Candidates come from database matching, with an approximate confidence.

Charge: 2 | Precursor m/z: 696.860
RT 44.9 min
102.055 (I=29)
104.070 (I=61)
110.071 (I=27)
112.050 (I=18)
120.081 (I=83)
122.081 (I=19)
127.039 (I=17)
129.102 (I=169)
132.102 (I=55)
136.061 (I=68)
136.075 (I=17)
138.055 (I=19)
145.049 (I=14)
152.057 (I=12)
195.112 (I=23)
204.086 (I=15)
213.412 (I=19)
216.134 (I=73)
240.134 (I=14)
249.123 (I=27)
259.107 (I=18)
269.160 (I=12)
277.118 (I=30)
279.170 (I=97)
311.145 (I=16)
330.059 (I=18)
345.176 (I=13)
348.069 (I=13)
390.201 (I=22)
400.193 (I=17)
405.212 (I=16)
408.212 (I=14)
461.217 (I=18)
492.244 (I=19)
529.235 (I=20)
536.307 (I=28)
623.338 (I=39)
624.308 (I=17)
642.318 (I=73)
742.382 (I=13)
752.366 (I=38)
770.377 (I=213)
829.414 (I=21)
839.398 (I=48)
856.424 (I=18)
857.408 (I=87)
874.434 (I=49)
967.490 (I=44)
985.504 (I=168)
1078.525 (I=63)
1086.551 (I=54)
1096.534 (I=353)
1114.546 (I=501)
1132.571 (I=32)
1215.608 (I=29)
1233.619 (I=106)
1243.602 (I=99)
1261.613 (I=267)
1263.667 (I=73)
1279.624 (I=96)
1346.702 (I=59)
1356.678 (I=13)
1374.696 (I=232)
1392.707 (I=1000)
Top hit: ENRELQSKEFL (99%)
Peak identities: y1 = 132.102, y2 = 279.170, y3 = 408.212, y4 = 536.307, y5 = 623.338, y10 = 1263.667, b3 = 400.193, b4 = 529.235, b5 = 642.318, b6 = 770.377, b7 = 857.408, b8 = 985.504, b9 = 1114.546, b10 = 1261.613, y3-H2O = 390.201, b5-H2O = 624.308, b6-H2O = 752.366, b7-H2O = 839.398, b8-H2O = 967.490, b9-H2O = 1096.534, b10-H2O = 1243.602, a1 = 102.055, a6 = 742.382, a7 = 829.414, a9 = 1086.551, a10 = 1233.619, p = 1392.707, int. SK = 216.134, int. EF-CO = 249.123, int. EF-H2O = 259.107, int. EF = 277.118, int. SKE = 345.176, int. KEF = 405.212, int. SKEF = 492.244, immonium F = 120.081

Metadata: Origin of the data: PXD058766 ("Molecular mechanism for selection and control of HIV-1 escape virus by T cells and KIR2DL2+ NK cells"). Species in the dataset: Homo sapiens and Human immunodeficiency virus 1. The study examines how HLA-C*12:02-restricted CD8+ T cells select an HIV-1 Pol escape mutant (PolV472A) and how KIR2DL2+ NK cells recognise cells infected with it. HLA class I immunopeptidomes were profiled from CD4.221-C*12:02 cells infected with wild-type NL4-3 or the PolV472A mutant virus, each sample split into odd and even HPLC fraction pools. Sample conditions: strain: CD4.221-C*12:02; material: B lymphoblastoid cells; treatment: HIV-1 NL4-3 infection; genotype: virus wild type; time: 3 days post infection; extract: HLA class I peptides (W6/32 immunoprecipitation); fraction: odd fraction pool. There was no protease digestion in this experiment. Instrument: Q Exactive HF.